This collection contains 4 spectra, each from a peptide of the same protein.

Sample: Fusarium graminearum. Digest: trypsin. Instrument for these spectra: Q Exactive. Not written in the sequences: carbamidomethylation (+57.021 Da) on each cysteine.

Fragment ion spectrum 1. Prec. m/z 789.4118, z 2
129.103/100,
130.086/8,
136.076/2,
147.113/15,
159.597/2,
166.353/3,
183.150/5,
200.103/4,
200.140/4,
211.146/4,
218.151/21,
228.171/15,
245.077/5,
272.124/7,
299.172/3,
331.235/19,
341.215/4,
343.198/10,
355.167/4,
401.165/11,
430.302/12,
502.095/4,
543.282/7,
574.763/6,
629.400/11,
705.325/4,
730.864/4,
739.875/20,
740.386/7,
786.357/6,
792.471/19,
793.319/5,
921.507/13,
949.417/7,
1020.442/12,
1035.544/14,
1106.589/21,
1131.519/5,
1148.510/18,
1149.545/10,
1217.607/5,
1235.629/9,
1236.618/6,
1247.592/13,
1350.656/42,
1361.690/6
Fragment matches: 147.113 = y1 +K | 218.151 = y2 +A | 331.235 = y3 +L | 430.302 = y4 +V | 629.400 = y6 +AQ | 792.471 = y7 +Y | 921.507 = y8 +E | 1035.544 = y9 +N | 1106.589 = y10 +A | 1235.629 = y11 +E | 1350.656 = y12 +D | 739.875 = y13 2+ +K | 228.171 = b2 +VK | 343.198 = b3 +D | 543.282 = b5 +EA | 786.357 = b7 +NE | 949.417 = b8 +Y | 1148.510 = b10 +AQ | 574.763 = b10 2+ | 1247.592 = b11 +V | 129.103 = y1-H2O | 130.086 = y1-NH3 | 200.140 = y2-H2O | 1217.607 = y11-H2O | 730.864 = y13-H2O 2+ | 211.146 = b2-NH3 | 200.103 = int(AQ) | 245.077 = int(DE) | 299.172 = int(AQV) | 136.076 = Imm-Y
Top hit: VKDEANEYAQVLAK
Est. probability: 0.99

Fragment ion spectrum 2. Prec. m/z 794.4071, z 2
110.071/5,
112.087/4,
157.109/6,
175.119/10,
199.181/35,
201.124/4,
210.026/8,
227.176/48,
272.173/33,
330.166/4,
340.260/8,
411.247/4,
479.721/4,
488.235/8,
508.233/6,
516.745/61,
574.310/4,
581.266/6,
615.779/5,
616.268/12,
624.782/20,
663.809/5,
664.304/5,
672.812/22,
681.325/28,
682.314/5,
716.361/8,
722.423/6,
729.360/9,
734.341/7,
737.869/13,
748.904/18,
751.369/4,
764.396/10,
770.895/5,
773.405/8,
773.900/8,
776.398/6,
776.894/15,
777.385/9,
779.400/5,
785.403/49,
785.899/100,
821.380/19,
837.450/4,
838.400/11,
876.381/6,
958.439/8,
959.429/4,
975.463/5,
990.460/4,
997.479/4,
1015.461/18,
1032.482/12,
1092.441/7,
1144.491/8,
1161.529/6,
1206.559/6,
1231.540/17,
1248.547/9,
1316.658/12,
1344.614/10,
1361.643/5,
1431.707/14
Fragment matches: 175.119 = y1 +R | 272.173 = y2 +P | 751.369 = y5 +CYR | 838.400 = y6 +S | 975.463 = y7 +H | 488.235 = y7 2+ | 1032.482 = y8 +G | 516.745 = y8 2+ | 1161.529 = y9 +E | 581.266 = y9 2+ | 1248.547 = y10 +S | 624.782 = y10 2+ | 1361.643 = y11 +L | 681.325 = y11 2+ | 737.869 = y12 2+ +L | 227.176 = b2 +LL | 340.260 = b3 +L | 837.450 = b8 | 997.479 = b9 +C | 157.109 = y1-H2O | 411.247 = y3-NH3 | 574.310 = y4-NH3 | 734.341 = y5-NH3 | 821.380 = y6-NH3 | 958.439 = y7-NH3 | 479.721 = y7-NH3 2+ | 1015.461 = y8-NH3 | 508.233 = y8-NH3 2+ | 1144.491 = y9-NH3 | 1231.540 = y10-NH3 | 615.779 = y10-H2O 2+ | 616.268 = y10-NH3 2+ | 1344.614 = y11-NH3 | 672.812 = y11-NH3 2+ | 729.360 = y12-NH3 2+ | 199.181 = a2 | 785.403 = prec-H2O 2+ | 785.899 = prec-NH3 2+ | 201.124 = int(LS) | 330.166 = int(LSE) | 110.071 = Imm-H | 112.087 = Imm-R-NH3
Top hit: LLLSEGHSCYRPR
Est. probability: 0.99

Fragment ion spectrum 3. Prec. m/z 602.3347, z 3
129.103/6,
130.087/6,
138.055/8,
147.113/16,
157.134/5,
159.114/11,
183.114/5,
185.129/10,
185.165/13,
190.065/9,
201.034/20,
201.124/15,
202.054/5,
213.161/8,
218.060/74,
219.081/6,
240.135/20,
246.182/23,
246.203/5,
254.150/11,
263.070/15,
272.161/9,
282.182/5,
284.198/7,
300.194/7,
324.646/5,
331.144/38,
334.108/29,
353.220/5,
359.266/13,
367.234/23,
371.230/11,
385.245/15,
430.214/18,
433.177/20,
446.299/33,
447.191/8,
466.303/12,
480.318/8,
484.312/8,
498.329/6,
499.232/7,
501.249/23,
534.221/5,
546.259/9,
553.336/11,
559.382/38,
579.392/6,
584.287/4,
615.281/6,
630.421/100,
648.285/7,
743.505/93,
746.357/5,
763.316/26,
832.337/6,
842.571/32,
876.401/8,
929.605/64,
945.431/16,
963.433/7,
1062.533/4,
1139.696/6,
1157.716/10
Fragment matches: 147.113 = y1 +K | 246.182 = y2 +V | 359.266 = y3 +I | 446.299 = y4 +S | 559.382 = y5 +L | 630.421 = y6 +A | 743.505 = y7 +L | 842.571 = y8 +V | 929.605 = y9 +S | 1157.716 = y11 +DL | 218.060 = b2 +GC | 331.144 = b3 +I | 430.214 = b4 +V | 501.249 = b5 +A | 648.285 = b6 +M[Oxidation] | 763.316 = b7 +D | 876.401 = b8 +L | 963.433 = b9 +S | 129.103 = y1-H2O | 130.087 = y1-NH3 | 1139.696 = y11-H2O | 584.287 = b6-CH4SO | 190.065 = a2 | 157.134 = int(LA-CO) | 183.114 = int(LS-H2O) | 185.129 = int(LA) | 185.165 = int(IV-CO) | 201.124 = int(LS) | 213.161 = int(IV) | 219.081 = int(AM[Oxidation]) | 254.150 = int(ALS-H2O) | 263.070 = int(M[Oxidation]D) | 272.161 = int(ALS) | 282.182 = int(LSV-H2O) | 284.198 = int(IVA) | 300.194 = int(LSV) | 334.108 = int(AM[Oxidation]D) | 371.230 = int(SVLA) | 385.245 = int(LALS) | 433.177 = int(VAM[Oxidation]D) | 447.191 = int(AM[Oxidation]DL)
Top hit: GCIVAM[Oxidation]DLSVLALSIVK
Est. probability: 0.99

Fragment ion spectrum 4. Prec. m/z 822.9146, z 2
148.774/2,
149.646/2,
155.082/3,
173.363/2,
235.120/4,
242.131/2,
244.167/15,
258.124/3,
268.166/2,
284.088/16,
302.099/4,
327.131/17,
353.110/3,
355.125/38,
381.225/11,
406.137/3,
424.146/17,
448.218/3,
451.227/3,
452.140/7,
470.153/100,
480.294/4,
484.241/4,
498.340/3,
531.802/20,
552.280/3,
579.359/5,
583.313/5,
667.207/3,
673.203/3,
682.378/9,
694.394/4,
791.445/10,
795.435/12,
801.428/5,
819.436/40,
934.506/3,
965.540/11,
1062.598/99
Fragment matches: 244.167 = y2 +PK | 381.225 = y3 +H | 480.294 = y4 +V | 579.359 = y5 +V | 694.394 = y6 +D | 795.435 = y7 +T | 965.540 = y9 +GL | 1062.598 = y10 +P | 531.802 = y10 2+ | 284.088 = b3 +[Gln->pyro-Glu]-QGD | 355.125 = b4 +A | 470.153 = b5 +D | 452.140 = b5-H2O | 327.131 = a4 | 155.082 = int(PG) | 235.120 = int(HP) | 268.166 = int(IPG) | 302.099 = int(DAD) | 484.241 = int(PGLTD) | 583.313 = int(PGLTDV)
Top hit: [Gln->pyro-Glu]-QGDADIPGLTDVVHPK
Est. probability: 0.99

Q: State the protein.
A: 40S ribosomal protein S6 (FUG_LOCUS541992, A0A4U9F5B6, Gibberella zeae).

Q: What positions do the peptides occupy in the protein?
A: LLLSEGHSCYRPR (75-87), GCIVAMDLSVLALSIVK (99-115), QGDADIPGLTDVVHPK (116-131), VKDEANEYAQVLAK (204-217).

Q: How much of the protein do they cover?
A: Sequence coverage: 60/239 residues, 25%.